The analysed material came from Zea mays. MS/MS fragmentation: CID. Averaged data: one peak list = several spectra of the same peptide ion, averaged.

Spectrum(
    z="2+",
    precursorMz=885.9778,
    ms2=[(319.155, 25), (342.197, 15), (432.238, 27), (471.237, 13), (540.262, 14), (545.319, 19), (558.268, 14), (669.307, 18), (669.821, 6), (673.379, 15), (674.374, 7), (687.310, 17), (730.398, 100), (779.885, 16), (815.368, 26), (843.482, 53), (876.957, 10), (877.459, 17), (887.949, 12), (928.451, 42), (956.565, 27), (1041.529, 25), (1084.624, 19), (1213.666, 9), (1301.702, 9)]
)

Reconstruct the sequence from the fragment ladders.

Neutral mass 1769.941 Da (precursor m/z 885.9778, 2+).

Take water plus a proton (19.018) as the start and read the y series from the C-terminus:
y 319.155: +300.137 = a gap that could be H + Y, or N + W
y 432.238: +113.083 = L/I
y 545.319: +113.081 = L/I
y 673.379: +128.060 = Q
y 730.398: +57.019 = G
y 843.482: +113.084 = L/I
y 956.565: +113.083 = L/I
y 1084.624: +128.059 = Q
y 1213.666: +129.042 = E
Going from the last y ion to the whole peptide (MH+): 557.28 = residues left unassigned

The b series goes from the N-terminus, and its starting value is a proton (1.007):
b 342.197: +341.190 = residues left unassigned
b 471.237: +129.040 = E
b 558.268: +87.031 = S
b 687.310: +129.042 = E
b 815.368: +128.058 = Q
b 928.451: +113.083 = L/I
b 1041.529: +113.078 = L/I

What the steps support is (341.190 Da)ESEQLLGQLL(300.137 Da); they leave the rest open. Leu and Ile weigh the same, so both are written L.

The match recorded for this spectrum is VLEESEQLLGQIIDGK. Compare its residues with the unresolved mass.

341.190: VLE, 341.195 by calculation
300.137: DGK, 300.143 by calculation
The whole peptide comes to 1769.941 Da, against 1769.941 measured.

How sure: 0.99
Marked peaks: [(730.398, "y7"), (843.482, "y8"), (928.451, "b8"), (956.565, "y9"), (432.238, "y4"), (815.368, "b7"), (319.155, "y3"), (1041.529, "b9"), (545.319, "y5"), (1084.624, "y10"), (669.307, "b6-H2O"), (877.459, "p-NH3++"), (687.310, "b6"), (779.885, "y14++"), (673.379, "y6"), (342.197, "b3"), (558.268, "b5"), (540.262, "b5-H2O"), (471.237, "b4"), (876.957, "p-H2O++"), (1213.666, "y11"), (674.374, "y6 13C")]